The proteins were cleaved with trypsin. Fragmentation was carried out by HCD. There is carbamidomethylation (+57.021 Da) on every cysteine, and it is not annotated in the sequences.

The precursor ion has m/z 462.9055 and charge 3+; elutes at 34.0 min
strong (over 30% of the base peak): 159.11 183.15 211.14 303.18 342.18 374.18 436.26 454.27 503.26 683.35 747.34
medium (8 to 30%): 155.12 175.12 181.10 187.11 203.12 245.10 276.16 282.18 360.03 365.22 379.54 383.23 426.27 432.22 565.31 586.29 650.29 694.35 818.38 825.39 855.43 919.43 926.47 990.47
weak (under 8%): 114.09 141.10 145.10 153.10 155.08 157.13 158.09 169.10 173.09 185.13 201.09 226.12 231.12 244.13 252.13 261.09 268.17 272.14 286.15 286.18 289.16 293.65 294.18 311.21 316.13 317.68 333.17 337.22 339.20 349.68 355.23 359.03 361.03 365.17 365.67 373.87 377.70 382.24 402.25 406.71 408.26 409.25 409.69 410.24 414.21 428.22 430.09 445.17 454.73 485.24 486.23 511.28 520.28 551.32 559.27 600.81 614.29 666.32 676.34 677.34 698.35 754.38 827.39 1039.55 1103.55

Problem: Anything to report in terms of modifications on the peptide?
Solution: Yes. On the peptide: oxidation on M9.

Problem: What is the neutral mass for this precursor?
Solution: 1385.695 Da, from (m/z − 1.00728) × 3.

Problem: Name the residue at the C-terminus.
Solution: Arginine (R)

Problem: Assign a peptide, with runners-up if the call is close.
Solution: SVPLATAPM[+15.9949]AEQR, secure

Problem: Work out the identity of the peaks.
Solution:
  175.12 y1
  303.18 y2
  432.22 y3
  503.26 y4
  252.13 y4²⁺
  650.29 y5
  747.34 y6
  374.18 y6²⁺
  818.38 y7
  409.69 y7²⁺
  919.43 y8
  990.47 y9
  1103.55 y10
  600.81 y11²⁺
  187.11 b2
  158.09 y1-NH3
  286.15 y2-NH3
  414.21 y3-H2O
  485.24 y4-H2O
  486.23 y4-NH3
  586.29 y5-CH4SO
  683.35 y6-CH4SO
  342.18 y6-CH4SO²⁺
  365.17 y6-H2O²⁺
  754.38 y7-CH4SO
  377.70 y7-CH4SO²⁺
  855.43 y8-CH4SO
  926.47 y9-CH4SO
  1039.55 y10-CH4SO
  169.10 b2-H2O
  551.32 b6-H2O
  159.11 a2
  145.10 int. AT-CO
  155.08 int. AT-H2O
  157.13 int. LA-CO
  173.09 int. AT
  183.15 int. PL-CO
  185.13 int. LA
  201.09 int. AE
  211.14 int. PL
  226.12 int. ATA-H2O
  244.13 int. ATA
  245.10 int. PM[+15.9949]
  268.17 int. LAT-H2O
  282.18 int. PLA
  286.18 int. LAT
  316.13 int. APM[+15.9949]
  383.23 int. PLAT
  445.17 int. PM[+15.9949]AE
  454.27 int. PLATA

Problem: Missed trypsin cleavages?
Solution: Zero missed sites.

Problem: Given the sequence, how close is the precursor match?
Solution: Error -1.9 ppm vs. calculated m/z 462.9064.

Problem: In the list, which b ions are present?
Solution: b2.